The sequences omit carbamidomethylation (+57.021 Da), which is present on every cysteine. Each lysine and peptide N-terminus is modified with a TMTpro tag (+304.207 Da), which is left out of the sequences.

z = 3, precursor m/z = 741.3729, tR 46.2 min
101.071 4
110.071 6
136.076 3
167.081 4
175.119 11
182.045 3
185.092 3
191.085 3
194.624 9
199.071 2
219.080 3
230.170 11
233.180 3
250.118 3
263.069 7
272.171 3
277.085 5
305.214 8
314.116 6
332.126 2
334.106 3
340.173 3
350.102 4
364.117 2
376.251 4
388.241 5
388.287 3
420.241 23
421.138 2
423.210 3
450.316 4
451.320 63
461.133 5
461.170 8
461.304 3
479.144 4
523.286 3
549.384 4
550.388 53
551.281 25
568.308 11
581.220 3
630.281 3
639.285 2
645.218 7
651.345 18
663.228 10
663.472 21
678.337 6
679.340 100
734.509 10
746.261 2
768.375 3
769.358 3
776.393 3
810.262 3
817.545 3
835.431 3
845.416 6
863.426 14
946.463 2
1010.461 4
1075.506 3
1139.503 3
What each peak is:
mz,ion
451.320,y1 +K
550.388,y2 +V
663.472,y3 +L
734.509,y4 +A
420.241,b1 +D
551.281,b2 +M
679.340,b3 +Q
776.393,b4 +P
863.426,b5 +S
1010.461,b6 +M(ox)
1139.503,b7 +E
817.545,y5-CH4SO
845.416,b5-H2O
946.463,b6-CH4SO
1075.506,b7-CH4SO
523.286,a2
651.345,a3
835.431,a5
167.081,int(PS-H2O)
185.092,int(PS)
191.085,int(M(ox)A-CO)
219.080,int(M(ox)A)
263.069,int(DM(ox))
277.085,int(M(ox)E)
314.116,int(PSM(ox)-H2O)
332.126,int(PSM(ox))
334.106,int(DM(ox)A)
350.102,int(SDM(ox))
364.117,int(SM(ox)E)
421.138,int(SDM(ox)A)
461.170,int(PSM(ox)E)
479.144,int(M(ox)ESD)
663.228,int(PSM(ox)ESD)
101.071,Imm-Q
305.214,whole tag
Candidate: DMQPSM(ox)ESDM(ox)ALVK
Conf.: very high
Lower-ranked matches: none found
PTMs: oxidation on M6 and oxidation on M10; Monoisotopic mass: 2221.0926 Da; Precursor error: +1.9 ppm; Explained intensity: 77%; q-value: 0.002; From protein: Microtubule-associated protein 4 (MAP4, P27816); Measured neutral mass: 2221.097 Da

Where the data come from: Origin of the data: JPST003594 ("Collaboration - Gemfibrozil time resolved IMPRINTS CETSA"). Organism(s): Homo sapiens. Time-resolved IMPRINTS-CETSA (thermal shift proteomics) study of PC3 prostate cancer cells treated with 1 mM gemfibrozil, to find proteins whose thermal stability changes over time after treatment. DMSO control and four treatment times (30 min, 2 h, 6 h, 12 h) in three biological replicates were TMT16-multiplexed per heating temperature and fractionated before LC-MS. Experimental condition: strain: PC3; fraction: 5. Proteins were digested with trypsin. Instrument: Q Exactive; fragmentation: HCD.